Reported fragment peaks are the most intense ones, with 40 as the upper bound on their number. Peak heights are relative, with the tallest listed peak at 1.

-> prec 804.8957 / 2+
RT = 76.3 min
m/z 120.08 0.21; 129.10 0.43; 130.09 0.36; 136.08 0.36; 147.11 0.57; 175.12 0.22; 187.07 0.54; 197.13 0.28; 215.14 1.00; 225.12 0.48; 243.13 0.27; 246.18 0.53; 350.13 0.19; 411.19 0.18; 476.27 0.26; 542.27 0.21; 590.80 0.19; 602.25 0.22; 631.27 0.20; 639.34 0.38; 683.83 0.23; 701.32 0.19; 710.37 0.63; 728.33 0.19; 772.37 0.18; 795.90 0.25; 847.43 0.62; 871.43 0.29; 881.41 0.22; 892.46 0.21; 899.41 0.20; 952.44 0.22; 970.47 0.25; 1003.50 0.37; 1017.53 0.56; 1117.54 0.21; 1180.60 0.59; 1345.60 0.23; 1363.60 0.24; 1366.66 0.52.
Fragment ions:
| m/z | ion |
|---|---|
| 147.11 | y1 +K |
| 246.18 | y2 +V |
| 476.27 | y4 +TE |
| 639.34 | y5 +Y |
| 710.37 | y6 +A |
| 847.43 | y7 +H |
| 1017.53 | y9 +GL |
| 1180.60 | y10 +Y |
| 590.80 | y10^2 |
| 1366.66 | y12 +GE |
| 683.83 | y12^2 |
| 243.13 | b2 +EL |
| 899.41 | b8 |
| 1363.60 | b12 |
| 129.10 | y1-H2O |
| 130.09 | y1-NH3 |
| 225.12 | b2-H2O |
| 411.19 | b4-H2O |
| 631.27 | b6-H2O |
| 881.41 | b8-H2O |
| 952.44 | b9-H2O |
| 1345.60 | b12-H2O |
| 215.14 | a2 |
| 871.43 | a8 |
| 795.90 | parent-H2O^2 |
| 187.07 | internal-GE |
| 350.13 | internal-GEY |
| 136.08 | immonium Y |
Proposed sequence: ELGEYGLHAYTEVK, 0.99
Modifications: none
Elemental formula: C73H109N17O24
Intensity explained: 80%
Bond coverage: 9 of 13
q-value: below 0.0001
Organism: Mytilus edulis

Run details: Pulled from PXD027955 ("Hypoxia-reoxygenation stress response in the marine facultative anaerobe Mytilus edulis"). Species sampled: Mytilus edulis. Experimental condition: material: digestive gland mitochondria; extract: phosphoprotein enrichment; treatment: hypoxia-reoxygenation (10 min anoxia, 15 min reoxygenation). Digest: trypsin. MS used: Q Exactive.